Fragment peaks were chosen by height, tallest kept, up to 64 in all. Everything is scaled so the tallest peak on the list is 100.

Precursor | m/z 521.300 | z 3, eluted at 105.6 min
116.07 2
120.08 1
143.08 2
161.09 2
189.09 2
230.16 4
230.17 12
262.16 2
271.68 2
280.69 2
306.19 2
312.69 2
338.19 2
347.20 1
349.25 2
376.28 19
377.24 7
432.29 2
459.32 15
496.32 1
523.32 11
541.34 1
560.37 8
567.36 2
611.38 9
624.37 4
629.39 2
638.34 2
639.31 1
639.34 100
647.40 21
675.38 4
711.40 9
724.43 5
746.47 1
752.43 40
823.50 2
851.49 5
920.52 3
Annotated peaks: Imm-F = 120.08, int(ST-CO) = 161.09, int(ST) = 189.09, y2-CH4SO^2+ = 230.16, cleaved tag = 230.17, y2^2+ = 262.16, y3-CH4SO^2+ = 280.69, y3^2+ = 312.69, y4-H2O^2+ = 347.20, a1 = 349.25, y1 = 376.28, b1 = 377.24, y2-CH4SO = 459.32, a2 = 496.32, y2 = 523.32, y3-CH4SO = 560.37, y3 = 624.37, b3 = 639.34, y4-CH4SO = 647.40, y4 = 711.40, a4 = 724.43, y5-CH4SO = 746.47, b4 = 752.43, a5 = 823.50, b5 = 851.49, b6-H2O = 920.52
Peptide candidates:
* [+229.1629]-FFDLVSTM[+15.9949]K[+229.1629] - 99%
Matched intensity: 90% | Bonds covered: 7 of 8 | Taxon: Desulfitobacterium hafniense | Observed mass: 1560.878 Da | Order not shown by the fragments: F2-D3

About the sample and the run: Material from Desulfitobacterium hafniense DCB-2 was analysed. Sample conditions: strain: DCB-2; material: cells; extract: OFF-Gel peptide fraction; fraction: 06. Proteolytic enzyme: trypsin. Acquisition: HCD on Orbitrap Fusion Lumos.